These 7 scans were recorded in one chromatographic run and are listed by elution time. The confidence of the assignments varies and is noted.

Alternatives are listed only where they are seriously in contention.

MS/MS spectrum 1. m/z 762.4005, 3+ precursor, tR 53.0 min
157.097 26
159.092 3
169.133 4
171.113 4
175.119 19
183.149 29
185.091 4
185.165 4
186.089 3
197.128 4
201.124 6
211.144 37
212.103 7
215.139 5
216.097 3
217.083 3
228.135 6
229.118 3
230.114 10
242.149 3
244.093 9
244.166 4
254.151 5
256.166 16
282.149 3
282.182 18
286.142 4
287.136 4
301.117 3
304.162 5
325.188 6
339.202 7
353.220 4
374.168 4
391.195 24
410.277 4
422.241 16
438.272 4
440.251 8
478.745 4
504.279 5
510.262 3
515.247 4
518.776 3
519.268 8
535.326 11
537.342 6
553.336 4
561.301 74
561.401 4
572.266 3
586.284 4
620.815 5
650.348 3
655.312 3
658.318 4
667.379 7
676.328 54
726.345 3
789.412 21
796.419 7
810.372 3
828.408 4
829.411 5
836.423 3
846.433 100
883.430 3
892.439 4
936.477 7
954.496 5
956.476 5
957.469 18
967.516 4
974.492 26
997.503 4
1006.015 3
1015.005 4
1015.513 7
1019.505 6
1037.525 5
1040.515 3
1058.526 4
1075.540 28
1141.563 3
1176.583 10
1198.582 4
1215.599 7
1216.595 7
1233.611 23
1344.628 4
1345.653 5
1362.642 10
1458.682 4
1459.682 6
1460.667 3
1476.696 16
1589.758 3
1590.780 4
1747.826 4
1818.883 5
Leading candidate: GGAPLAGTNKETTIQGLDGLSER (98%)
Molecular formula: C95H161N29O36
Monoisotopic mass: 2284.1659 Da
Order not shown by the fragments: G1-A3, P4-I14
Fragment assignments:
- 175.119: y1
- 304.162: y2
- 391.195: y3
- 504.279: y4
- 561.301: y5
- 676.328: y6
- 789.412: y7
- 846.433: y8
- 974.492: y9
- 186.089: b3
- 287.136: y2-NH3
- 374.168: y3-NH3
- 658.318: y6-H2O
- 829.411: y8-NH3
- 956.476: y9-H2O
- 957.469: y9-NH3
- 478.745: y9-H2O 2+
- 936.477: y18-H2O 2+
- 171.113: GL internal
- 183.149: PL-CO internal
- 197.128: TI-H2O internal
- 201.124: LS internal
- 211.144: PL internal
- 212.103: AGT-H2O internal
- 215.139: TI internal
- 216.097: TN internal
- 217.083: SE internal
- 229.118: LD internal
- 230.114: AGT internal
- 242.149: IQ internal
- 282.182: APL internal
- 286.142: GLD internal
- 339.202: GAPL internal
- 353.220: APLA internal
- 440.251: PLAGT internal

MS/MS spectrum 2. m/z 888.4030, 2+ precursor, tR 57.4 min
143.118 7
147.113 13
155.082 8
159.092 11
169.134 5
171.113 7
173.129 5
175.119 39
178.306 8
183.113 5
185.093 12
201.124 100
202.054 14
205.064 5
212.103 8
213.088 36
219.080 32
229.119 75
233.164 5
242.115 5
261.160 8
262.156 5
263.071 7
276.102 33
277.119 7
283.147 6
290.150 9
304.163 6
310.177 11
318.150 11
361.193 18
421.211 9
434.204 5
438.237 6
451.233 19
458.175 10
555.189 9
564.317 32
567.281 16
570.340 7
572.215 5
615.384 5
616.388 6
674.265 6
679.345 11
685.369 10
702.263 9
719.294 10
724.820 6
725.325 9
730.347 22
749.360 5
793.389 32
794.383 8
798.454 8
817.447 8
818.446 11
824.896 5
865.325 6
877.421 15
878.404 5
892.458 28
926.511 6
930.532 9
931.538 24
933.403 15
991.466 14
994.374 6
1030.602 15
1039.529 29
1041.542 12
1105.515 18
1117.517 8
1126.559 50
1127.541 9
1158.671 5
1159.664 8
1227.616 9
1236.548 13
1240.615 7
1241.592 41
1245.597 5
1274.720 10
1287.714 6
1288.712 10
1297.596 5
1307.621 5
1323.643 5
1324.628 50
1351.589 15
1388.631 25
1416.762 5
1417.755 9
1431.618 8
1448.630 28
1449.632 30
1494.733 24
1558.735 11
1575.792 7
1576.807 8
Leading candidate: GMSIM(ox)NSFVNDLFER (90%)
Molecular formula: C76H118N20O25S2
Monoisotopic mass: 1774.8018 Da
Order not shown by the fragments: G1-M2, I4-N6
Fragment assignments:
- 175.119: y1
- 304.163: y2
- 451.233: y3
- 564.317: y4
- 679.345: y5
- 793.389: y6
- 892.458: y7
- 1039.529: y8
- 1126.559: y9
- 794.383: y13 2+
- 276.102: b3
- 434.204: y3-NH3
- 1323.643: y11-CH4SO
- 719.294: b7-H2O

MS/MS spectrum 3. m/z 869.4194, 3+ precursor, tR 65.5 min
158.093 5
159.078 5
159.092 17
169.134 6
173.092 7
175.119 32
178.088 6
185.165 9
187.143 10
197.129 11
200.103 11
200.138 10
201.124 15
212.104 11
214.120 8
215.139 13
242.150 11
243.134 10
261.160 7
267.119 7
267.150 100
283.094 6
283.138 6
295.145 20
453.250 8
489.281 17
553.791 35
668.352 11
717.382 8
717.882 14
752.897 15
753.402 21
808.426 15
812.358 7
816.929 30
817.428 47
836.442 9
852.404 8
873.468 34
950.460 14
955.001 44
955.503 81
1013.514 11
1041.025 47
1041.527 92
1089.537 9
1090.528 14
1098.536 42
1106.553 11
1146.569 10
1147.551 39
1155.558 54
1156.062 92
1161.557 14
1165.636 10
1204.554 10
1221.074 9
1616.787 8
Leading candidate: FFN(deam)DGDYIQAVLDRNFAENISR isolated at M+1 (55%) or FFNDGDYIQAVLDRNFAENISR isolated at M+2 (30%)
The 1 Da shift has two readings: isotope or deamidation.
Fragment assignments under the best match:
- 175.119: y1
- 489.281: y4
- 950.460: y8
- 553.791: y9 2+
- 717.382: y12 2+
- 752.897: y13 2+
- 816.929: y14 2+
- 873.468: y15 2+
- 955.001: y16 2+
- 1041.025: y18 2+
- 1098.536: y19 2+
- 1156.062: y20 2+
- 295.145: b2
- 158.093: y1-NH3
- 1089.537: y9-NH3
- 808.426: y14-NH3 2+
- 1147.551: y20-NH3 2+
- 1221.074: y21-NH3 2+
- 267.150: a2
- 200.103: QA internal
- 201.124: IS internal
- 242.150: IQ internal
- 717.882: y12 2+ iso1
- 753.402: y13 2+ iso1
- 817.428: y14 2+ iso1
- 955.503: y16 2+ iso1
- 1041.527: y18 2+ iso1

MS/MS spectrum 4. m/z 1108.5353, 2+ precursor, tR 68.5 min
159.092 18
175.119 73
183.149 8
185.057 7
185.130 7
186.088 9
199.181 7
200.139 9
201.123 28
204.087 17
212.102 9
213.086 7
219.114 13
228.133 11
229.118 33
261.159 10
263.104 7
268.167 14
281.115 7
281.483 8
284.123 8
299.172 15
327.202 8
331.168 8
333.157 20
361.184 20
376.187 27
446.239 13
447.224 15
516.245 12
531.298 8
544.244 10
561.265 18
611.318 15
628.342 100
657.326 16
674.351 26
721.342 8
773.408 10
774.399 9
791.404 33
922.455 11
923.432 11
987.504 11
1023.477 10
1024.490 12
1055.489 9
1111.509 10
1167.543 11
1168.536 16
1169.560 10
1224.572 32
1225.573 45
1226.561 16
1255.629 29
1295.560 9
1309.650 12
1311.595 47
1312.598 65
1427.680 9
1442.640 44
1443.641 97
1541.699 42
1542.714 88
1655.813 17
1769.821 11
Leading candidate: DLFANIVMSGGSTMYPGIADR isolated at M+1 (99%)
Molecular formula: C96H151N25O31S2
Monoisotopic mass: 2214.0449 Da
Order not shown by the fragments: D1-L2, G11-S12, P16-I18, A19-D20
Fragment assignments:
- 175.119: y1
- 361.184: y3
- 628.342: y6
- 791.404: y7
- 922.455: y8
- 1023.477: y9
- 1167.543: y11
- 1224.572: y12
- 1311.595: y13
- 1442.640: y14
- 1541.699: y15
- 229.118: b2
- 376.187: b3
- 447.224: b4
- 561.265: b5
- 674.351: b6
- 773.408: b7
- 611.318: y6-NH3
- 544.244: b5-NH3
- 657.326: b6-NH3
- 201.123: a2
- 185.130: IA internal
- 186.088: AN internal
- 200.139: NI-CO internal
- 219.114: FA internal
- 228.133: NI internal
- 261.159: LF internal
- 268.167: PGI internal
- 299.172: ANI internal
- 327.202: NIV internal
- 333.157: FAN internal
- 446.239: LFAN internal
- 1024.490: y9 iso1
- 1225.573: y12 iso1
- 1312.598: y13 iso1
- 1443.641: y14 iso1
- 1542.714: y15 iso1

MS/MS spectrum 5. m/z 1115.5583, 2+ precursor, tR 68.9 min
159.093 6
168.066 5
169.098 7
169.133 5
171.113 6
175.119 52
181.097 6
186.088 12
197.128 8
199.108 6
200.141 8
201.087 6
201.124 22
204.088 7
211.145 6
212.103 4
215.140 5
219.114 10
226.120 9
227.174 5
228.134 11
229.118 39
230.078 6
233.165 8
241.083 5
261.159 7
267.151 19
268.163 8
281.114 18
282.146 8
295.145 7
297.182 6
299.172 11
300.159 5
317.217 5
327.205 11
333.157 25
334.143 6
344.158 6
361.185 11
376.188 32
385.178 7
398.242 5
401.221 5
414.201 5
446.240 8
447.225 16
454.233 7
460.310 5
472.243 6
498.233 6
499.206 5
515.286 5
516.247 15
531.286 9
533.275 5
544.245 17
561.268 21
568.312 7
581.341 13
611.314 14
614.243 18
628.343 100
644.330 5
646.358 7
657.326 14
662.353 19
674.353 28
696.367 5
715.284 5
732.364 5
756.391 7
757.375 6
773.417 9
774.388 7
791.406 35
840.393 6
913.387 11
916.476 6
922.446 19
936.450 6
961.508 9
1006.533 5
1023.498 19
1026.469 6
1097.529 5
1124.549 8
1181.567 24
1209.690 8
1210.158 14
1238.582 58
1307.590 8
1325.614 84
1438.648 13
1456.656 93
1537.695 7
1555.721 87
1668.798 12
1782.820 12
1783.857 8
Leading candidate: DLFANIVLSGGTTM(ox)YPGIADR isolated at M+3 (99%)
Molecular formula: C98H155N25O32S
Monoisotopic mass: 2226.0991 Da
Order not shown by the fragments: D1-L2, L8-M14, G17-I18, A19-D20
Fragment assignments:
- 175.119: y1
- 361.185: y3
- 531.286: y5
- 628.343: y6
- 791.406: y7
- 229.118: b2
- 376.188: b3
- 447.225: b4
- 561.268: b5
- 674.353: b6
- 773.417: b7
- 344.158: y3-NH3
- 611.314: y6-NH3
- 544.245: b5-NH3
- 657.326: b6-NH3
- 756.391: b7-NH3
- 201.124: a2
- 533.275: a5
- 646.358: a6
- 299.172: ANI internal
- 327.205: NIV internal
- 333.157: FAN internal
- 398.242: ANIV internal
- 446.240: LFAN internal
- 454.233: PGIAD internal

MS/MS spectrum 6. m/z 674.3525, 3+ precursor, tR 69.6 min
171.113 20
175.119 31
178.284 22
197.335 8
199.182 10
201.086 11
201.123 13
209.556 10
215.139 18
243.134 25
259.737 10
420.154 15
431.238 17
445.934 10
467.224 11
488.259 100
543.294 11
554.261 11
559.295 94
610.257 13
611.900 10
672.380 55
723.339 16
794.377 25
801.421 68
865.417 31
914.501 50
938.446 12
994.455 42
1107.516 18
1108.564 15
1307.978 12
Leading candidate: AVM(ox)EYLAAEILELAGNAAR (99%)
Molecular formula: C88H145N23O29S
Monoisotopic mass: 2020.0299 Da
Order not shown by the fragments: A1-V2, M3-Y5, N16-A18
Fragment assignments:
- 175.119: y1
- 431.238: y4
- 488.259: y5
- 559.295: y6
- 672.380: y7
- 801.421: y8
- 914.501: y9
- 171.113: b2
- 610.257: b5
- 723.339: b6
- 794.377: b7
- 865.417: b8
- 994.455: b9
- 201.086: AE internal
- 215.139: EI-CO internal
- 243.134: EI internal

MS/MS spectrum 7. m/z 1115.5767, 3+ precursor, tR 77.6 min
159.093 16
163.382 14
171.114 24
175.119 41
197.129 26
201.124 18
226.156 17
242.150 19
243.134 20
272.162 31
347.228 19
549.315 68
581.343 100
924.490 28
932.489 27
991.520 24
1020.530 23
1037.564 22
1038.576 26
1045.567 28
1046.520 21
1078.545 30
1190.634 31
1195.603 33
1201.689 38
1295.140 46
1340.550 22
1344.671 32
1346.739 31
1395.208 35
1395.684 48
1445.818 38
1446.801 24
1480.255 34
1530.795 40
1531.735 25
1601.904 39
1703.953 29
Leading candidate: VALTGLTVAEYFRDEEGQDVLLFIDNIFR isolated at M+1 (90%)
Molecular formula: C153H235N37O47
Monoisotopic mass: 3342.7136 Da
Order not shown by the fragments: V1-A2, G5-L6, A9-L21, F23-D25, N26-F28
Fragment assignments:
- 175.119: y1
- 549.315: y4
- 924.490: y7
- 1037.564: y8
- 1295.140: y21 2+
- 1344.671: y22 2+
- 1395.208: y23 2+
- 1480.255: y25 2+
- 1530.795: y26 2+
- 171.114: b2
- 1346.739: y11-H2O
- 272.162: LTG internal
- 1038.576: y8 iso1

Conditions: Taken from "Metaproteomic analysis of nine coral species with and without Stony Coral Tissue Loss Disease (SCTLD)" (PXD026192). Metaproteomic survey of the coral holobiont in nine reef-building coral species sampled as apparently healthy colonies or colonies with Stony Coral Tissue Loss Disease (SCTLD), to find molecular traits of disease progression shared across species. The runs here cover six species. Experimental condition: organism: Pseudodiploria strigosa; material: coral nubbin (tissue with skeleton). Enzyme: trypsin. For these measurements the instrument was Orbitrap Fusion Lumos.